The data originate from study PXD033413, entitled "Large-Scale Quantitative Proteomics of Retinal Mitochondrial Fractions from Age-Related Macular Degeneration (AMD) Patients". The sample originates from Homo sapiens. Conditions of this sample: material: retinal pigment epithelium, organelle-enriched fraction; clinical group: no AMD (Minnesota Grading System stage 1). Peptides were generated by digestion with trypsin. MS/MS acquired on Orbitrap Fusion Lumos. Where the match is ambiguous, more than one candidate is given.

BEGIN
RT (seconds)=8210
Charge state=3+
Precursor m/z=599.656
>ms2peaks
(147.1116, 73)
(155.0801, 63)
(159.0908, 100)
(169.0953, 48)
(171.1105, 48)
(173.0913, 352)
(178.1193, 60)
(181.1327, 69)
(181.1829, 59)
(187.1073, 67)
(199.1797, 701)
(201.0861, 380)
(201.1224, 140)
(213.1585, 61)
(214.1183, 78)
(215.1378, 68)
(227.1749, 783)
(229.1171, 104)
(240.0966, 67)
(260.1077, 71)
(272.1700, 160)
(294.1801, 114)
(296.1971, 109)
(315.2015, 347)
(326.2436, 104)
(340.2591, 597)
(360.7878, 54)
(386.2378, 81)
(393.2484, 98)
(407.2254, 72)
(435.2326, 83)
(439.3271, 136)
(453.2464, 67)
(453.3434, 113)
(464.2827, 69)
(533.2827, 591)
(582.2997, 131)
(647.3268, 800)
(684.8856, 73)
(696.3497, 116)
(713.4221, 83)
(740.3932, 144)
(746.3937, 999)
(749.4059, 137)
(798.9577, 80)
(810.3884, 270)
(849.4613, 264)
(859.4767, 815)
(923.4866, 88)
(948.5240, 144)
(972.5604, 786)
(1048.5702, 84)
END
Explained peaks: 147.1116 [y1]; 173.0913 [a2]; 201.0861 [b2]; 294.1801 [y2]; 464.2827 [y4]; 684.8856 [y12^2]; 740.3932 [y13-H2O^2]; 749.4059 [y13^2]; 849.4613 [y7]; 948.5240 [y8]
Proposed peptides: {"AEVEIN[Ammonia-loss]IPVTFHGLFK": "leaning, 70%"}